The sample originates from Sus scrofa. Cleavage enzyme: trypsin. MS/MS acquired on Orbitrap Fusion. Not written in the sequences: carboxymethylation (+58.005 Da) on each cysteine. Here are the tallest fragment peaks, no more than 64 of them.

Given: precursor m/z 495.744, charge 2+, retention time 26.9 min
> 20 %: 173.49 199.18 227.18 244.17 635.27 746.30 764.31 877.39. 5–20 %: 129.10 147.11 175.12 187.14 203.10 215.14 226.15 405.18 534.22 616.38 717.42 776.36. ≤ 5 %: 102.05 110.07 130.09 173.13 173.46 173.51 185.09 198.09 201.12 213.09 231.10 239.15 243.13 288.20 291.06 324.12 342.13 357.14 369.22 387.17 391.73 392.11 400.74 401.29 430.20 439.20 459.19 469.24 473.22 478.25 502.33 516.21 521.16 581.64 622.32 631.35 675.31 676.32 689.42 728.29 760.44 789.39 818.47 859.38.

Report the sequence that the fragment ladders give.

Precursor: m/z 495.744; charge: 2+; neutral mass: 989.473 Da.

y ladder, starting at 19.018 for water plus a proton, read from the C-terminus:
y1 147.11: +128.09 = K
y2 244.17: +97.06 = P
y3 405.18: +161.01 = C(+58.01)
y4 534.22: +129.04 = E
y5 635.27: +101.05 = T
y6 764.31: +129.04 = E
y7 877.39: +113.08 = L/I
From the last y ion up to MH+: 113.09 = L/I

LLETECPK, calculated mass 989.474 Da, is the peptide that was matched. The ladders do not distinguish L from I.

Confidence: 0.99
Ions assigned: Imm-E 102.05 | y1-H2O 129.10 | y1-NH3 130.09 | y1 147.11 | a2 199.18 | internal ET-CO 203.10 | internal ET-H2O 213.09 | internal LE-CO 215.14 | y2-H2O 226.15 | b2 227.18 | internal ET 231.10 | internal LE 243.13 | y2 244.17 | internal EC 291.06 | y3-H2O 387.17 | internal TEC 392.11 | y3 405.18 | y7-H2O^2+ 430.20 | y7^2+ 439.20 | internal LETE 473.22 | y4-H2O 516.21 | y4 534.22 | y5 635.27 | y6-H2O 746.30 | y6 764.31 | y7-H2O 859.38 | y7 877.39